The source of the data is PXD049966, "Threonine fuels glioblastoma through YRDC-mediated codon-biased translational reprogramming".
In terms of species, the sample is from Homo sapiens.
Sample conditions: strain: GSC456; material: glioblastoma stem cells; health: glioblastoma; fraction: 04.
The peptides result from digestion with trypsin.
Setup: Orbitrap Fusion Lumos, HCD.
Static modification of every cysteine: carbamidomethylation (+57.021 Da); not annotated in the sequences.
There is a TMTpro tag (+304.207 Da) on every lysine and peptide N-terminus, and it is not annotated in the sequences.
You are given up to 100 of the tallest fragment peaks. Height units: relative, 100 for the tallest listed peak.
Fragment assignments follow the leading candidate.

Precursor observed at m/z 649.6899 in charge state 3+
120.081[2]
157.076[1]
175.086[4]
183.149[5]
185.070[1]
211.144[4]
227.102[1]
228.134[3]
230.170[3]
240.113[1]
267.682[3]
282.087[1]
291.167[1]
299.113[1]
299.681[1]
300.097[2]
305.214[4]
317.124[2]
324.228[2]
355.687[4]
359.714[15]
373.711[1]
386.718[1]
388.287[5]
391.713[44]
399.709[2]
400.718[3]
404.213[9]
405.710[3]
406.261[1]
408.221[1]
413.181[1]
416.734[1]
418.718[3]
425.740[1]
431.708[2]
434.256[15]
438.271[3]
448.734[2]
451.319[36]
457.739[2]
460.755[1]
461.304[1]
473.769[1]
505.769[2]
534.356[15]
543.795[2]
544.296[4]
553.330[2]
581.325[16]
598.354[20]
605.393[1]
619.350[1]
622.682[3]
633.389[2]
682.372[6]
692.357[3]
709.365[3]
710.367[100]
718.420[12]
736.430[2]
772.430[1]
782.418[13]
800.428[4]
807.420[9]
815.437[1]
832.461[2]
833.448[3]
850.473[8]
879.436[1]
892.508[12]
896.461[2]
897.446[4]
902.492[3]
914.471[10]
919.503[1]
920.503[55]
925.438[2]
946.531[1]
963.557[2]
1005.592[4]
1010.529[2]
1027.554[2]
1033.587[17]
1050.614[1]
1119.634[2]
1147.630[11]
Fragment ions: 451.319 (y1+) | 598.354 (y2+) | 299.681 (y2++) | 800.428 (y3+) | 400.718 (y3++) | 914.471 (y4+) | 457.739 (y4++) | 1027.554 (y5+) | 619.350 (y7++) | 434.256 (b1+) | 581.325 (b2+) | 710.367 (b3+) | 807.420 (b4+) | 920.503 (b5+) | 1033.587 (b6+) | 1147.630 (b7+) | 534.356 (y2-CH4SO+) | 267.682 (y2-CH4SO++) | 291.167 (y2-NH3++) | 736.430 (y3-CH4SO+) | 782.418 (y3-H2O+) | 850.473 (y4-CH4SO+) | 896.461 (y4-H2O+) | 897.446 (y4-NH3+) | 425.740 (y4-CH4SO++) | 963.557 (y5-CH4SO+) | 1010.529 (y5-NH3+) | 505.769 (y5-NH3++) | 692.357 (b3-H2O+) | 902.492 (b5-H2O+) | 406.261 (a1+) | 553.330 (a2+) | 682.372 (a3+) | 892.508 (a5+) | 1005.592 (a6+) | 1119.634 (a7+) | 183.149 (internal PL-CO) | 211.144 (internal PL) | 227.102 (internal EP) | 228.134 (internal LN) | 317.124 (internal NW[+15.9949]) | 324.228 (internal PLL) | 438.271 (internal PLLN) | 120.081 (F immonium) | 305.214 (whole tag)
Candidate: EFEPLLNW[+15.9949]M[+15.9949]K (very likely)
Monoisotopic mass: 1946.0469 Da
Intensity explained: 73%
Backbone bonds with an ion: 9 of 9
Organism: Homo sapiens
Precursor neutral mass: 1946.048 Da